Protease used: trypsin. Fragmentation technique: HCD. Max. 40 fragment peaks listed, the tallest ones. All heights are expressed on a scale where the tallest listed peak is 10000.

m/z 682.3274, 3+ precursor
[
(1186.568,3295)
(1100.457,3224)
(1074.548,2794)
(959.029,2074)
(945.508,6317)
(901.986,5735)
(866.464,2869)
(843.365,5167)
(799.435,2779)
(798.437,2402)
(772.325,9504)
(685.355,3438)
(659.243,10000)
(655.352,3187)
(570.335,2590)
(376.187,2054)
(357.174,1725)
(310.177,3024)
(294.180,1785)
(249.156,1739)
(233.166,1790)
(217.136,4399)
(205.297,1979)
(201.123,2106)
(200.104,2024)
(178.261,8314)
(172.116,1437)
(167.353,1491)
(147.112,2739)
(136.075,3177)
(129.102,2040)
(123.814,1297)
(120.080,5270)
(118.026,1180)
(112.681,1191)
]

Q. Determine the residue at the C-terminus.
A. It is lysine (K).

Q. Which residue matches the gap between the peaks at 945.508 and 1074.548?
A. The residue mass of glutamate (E) is 129.043, which matches the gap of 129.040.

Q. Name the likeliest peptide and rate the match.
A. HNYEDIAQEFIDFIYK (near certain)

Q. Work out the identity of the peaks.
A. 120.080 is imm(F), 129.102 is y1-18, 136.075 is imm(Y), 147.112 is y1, 200.104 is internal-AQ, 310.177 is y2, 376.187 is internal-FID, 570.335 is y4, 659.243 is b5, 685.355 is y5, 772.325 is b6, 798.437 is y6, 843.365 is b7, 945.508 is y7, 1074.548 is y8, 1100.457 is b9